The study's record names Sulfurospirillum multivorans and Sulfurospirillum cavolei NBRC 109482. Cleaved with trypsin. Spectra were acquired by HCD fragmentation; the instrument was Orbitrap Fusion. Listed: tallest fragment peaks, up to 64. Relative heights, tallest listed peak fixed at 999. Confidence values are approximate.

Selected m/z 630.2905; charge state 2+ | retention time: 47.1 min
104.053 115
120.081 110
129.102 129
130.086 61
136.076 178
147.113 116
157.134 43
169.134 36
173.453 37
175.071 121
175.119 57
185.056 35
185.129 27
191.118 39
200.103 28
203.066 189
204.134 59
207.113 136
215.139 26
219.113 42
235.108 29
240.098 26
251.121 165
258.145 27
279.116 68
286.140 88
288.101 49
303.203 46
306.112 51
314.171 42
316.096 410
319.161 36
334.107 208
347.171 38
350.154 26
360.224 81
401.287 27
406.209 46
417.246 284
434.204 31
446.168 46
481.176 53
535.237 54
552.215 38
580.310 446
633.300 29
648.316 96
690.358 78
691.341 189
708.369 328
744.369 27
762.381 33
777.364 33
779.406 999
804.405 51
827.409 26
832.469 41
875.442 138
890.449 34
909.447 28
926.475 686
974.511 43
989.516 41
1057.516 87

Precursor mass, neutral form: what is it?
1258.566 Da; that is (m/z − 1.00728) times 2.

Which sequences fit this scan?
DSMFAQYGGGVK
Conf.: almost certain, 99%

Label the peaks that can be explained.
104.053 [Imm-M], 120.081 [Imm-F], 129.102 [y1-H2O], 130.086 [y1-NH3], 136.076 [Imm-Y], 147.113 [y1], 175.071 [a2], 185.056 [b2-H2O], 191.118 [int. FA-CO], 200.103 [int. AQ], 203.066 [b2], 219.113 [int. FA], 251.121 [int. MF-CO], 279.116 [int. MF], 303.203 [y3], 306.112 [a3], 316.096 [b3-H2O], 334.107 [b3], 347.171 [int. FAQ], 350.154 [int. MFA], 360.224 [y4], 417.246 [y5], 481.176 [b4], 552.215 [b5], 580.310 [y6], 691.341 [y7-NH3], 708.369 [y7], 762.381 [y8-NH3], 779.406 [y8], 909.447 [y9-NH3], 926.475 [y9], 1057.516 [y10]